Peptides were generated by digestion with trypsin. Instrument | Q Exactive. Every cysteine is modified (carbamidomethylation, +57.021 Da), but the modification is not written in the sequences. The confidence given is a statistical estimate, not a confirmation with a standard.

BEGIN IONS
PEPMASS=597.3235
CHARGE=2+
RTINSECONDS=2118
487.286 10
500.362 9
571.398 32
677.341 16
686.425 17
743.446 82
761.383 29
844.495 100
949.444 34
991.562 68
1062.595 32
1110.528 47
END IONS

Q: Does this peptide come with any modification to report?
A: No, nothing to report.

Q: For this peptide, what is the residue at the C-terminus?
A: The residue is arginine (R).

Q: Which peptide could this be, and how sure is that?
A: MAFTGDAVLIR
Chance of being right: 99%

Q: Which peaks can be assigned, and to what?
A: 844.495 -> y8; 743.446 -> y7; 991.562 -> y9; 1062.595 -> y10; 571.398 -> y5; 686.425 -> y6; 487.286 -> y9-H2O++; 500.362 -> y4